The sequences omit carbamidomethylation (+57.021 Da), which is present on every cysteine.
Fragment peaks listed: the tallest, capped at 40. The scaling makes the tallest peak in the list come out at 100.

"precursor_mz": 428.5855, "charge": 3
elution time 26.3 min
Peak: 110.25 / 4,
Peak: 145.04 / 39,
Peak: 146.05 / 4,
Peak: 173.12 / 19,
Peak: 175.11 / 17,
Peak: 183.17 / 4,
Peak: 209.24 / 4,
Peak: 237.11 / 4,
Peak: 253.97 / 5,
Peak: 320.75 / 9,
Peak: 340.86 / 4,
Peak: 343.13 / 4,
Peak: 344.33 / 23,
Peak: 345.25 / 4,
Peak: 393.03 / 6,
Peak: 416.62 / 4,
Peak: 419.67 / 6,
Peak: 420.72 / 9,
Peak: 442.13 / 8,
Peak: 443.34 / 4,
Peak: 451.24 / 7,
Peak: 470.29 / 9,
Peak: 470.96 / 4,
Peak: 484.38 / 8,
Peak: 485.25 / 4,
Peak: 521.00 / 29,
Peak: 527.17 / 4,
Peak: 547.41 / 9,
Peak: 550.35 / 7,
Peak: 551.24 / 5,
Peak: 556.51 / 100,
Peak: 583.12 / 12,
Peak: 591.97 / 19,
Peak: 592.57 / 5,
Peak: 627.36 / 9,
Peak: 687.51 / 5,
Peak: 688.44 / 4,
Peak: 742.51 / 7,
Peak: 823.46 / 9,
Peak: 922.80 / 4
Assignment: TAATVAERPVLR
Probability: 0.99
Molecular formula: C55H98N18O17 | Mass error: -0.8 ppm | Intensity explained: 63% | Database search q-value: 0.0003 | Taxon: Methylorubrum extorquens
Explained peaks:
145.04 a2
173.12 b2
175.11 y1
320.75 y5²⁺
420.72 y7²⁺
470.29 y8²⁺
484.38 y4
521.00 y9²⁺
556.51 y10²⁺
583.12 y11-H2O²⁺
591.97 y11²⁺
823.46 y7-NH3

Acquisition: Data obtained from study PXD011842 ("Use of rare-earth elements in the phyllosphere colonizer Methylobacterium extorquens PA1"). Organism of origin: Methylorubrum extorquens PA1. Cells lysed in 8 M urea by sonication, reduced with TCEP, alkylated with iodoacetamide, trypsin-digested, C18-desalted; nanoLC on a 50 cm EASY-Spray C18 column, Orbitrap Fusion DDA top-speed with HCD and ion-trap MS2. For digestion, trypsin was used. The peptide ions were fragmented by HCD; the mass spectrometer was Orbitrap Fusion. Fragment m/z values are accurate only to about 0.5.